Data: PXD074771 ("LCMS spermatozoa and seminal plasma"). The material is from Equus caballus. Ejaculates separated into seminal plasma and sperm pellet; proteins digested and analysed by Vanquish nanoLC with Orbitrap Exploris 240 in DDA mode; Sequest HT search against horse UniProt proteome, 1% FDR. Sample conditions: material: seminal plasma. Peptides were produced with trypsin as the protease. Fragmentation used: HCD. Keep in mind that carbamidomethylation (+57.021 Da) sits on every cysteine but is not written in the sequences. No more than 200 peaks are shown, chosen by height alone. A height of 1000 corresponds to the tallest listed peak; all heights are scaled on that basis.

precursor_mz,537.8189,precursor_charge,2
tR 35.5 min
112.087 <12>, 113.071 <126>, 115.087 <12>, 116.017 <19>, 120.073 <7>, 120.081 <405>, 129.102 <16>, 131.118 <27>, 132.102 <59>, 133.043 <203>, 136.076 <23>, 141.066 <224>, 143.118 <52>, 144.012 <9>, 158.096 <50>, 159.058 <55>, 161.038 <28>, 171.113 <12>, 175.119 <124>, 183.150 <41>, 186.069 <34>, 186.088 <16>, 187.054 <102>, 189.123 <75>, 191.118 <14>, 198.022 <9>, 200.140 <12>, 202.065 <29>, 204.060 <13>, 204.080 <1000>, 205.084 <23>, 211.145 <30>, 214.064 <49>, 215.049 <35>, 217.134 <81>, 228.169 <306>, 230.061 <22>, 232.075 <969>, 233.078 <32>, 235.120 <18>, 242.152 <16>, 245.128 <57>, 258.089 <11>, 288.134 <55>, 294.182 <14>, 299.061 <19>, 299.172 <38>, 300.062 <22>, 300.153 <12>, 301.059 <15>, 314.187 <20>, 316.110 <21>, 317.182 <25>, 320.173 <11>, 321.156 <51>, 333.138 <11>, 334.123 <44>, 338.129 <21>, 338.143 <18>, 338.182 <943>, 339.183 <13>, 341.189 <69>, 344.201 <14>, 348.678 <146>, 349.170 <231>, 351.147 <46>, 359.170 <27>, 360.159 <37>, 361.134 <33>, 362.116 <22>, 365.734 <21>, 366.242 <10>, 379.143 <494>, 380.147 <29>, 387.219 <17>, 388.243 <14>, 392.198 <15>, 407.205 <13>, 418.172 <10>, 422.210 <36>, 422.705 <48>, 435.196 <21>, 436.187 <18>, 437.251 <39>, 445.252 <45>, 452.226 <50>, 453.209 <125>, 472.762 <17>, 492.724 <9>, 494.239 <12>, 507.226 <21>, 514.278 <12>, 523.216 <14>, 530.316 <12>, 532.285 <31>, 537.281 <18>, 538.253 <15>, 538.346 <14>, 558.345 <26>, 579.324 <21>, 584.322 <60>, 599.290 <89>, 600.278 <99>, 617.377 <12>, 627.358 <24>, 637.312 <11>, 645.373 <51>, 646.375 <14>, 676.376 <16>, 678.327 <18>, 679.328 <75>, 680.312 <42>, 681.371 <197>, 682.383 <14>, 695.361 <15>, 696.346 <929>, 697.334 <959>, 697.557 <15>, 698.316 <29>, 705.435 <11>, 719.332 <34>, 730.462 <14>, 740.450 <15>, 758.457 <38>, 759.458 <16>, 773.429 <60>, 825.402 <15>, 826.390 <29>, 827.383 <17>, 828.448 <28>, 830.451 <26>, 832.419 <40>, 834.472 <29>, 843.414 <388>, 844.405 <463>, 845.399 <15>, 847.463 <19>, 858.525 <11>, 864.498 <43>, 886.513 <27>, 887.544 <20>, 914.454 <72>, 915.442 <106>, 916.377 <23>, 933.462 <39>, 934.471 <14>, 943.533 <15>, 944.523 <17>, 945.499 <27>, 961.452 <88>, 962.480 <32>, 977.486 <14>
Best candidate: LPPHLSIQGL
Match confidence: 90%
Molecular formula: C50H83N13O13
Theoretical neutral mass: 1073.6233 Da
Share of listed intensity explained: 6%
Bonds covered: 7 of 9
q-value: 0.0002
Taxon: Equus caballus
Measured neutral mass: 1073.623 Da
Fragment ions: 132.102 [y1] | 171.113 [y2-H2O] | 183.150 [a2] | 189.123 [y2] | 211.145 [b2] | 299.172 [y3-H2O] | 300.153 [y3-NH3] | 314.187 [b6-H2O 2+] | 317.182 [y3] | 445.252 [b4] | 472.762 [y9-NH3 2+] | 558.345 [b5] | 617.377 [a6] | 627.358 [b6-H2O] | 645.373 [b6] | 646.375 [b6 isotope] | 730.462 [a7] | 740.450 [b7-H2O] | 758.457 [b7] | 759.458 [b7 isotope] | 847.463 [y8-NH3] | 858.525 [a8] | 864.498 [y8] | 886.513 [b8] | 943.533 [b9] | 944.523 [y9-NH3]
Further peaks fit a co-eluting peptide: CAFPFNYR/2 at m/z 537.75, with 175.119 [y1] | 232.075 [b2] | 338.182 [y2] | 379.143 [b3] | 452.226 [y3] | 696.346 [y5] | 843.414 [y6] | 914.454 [y7]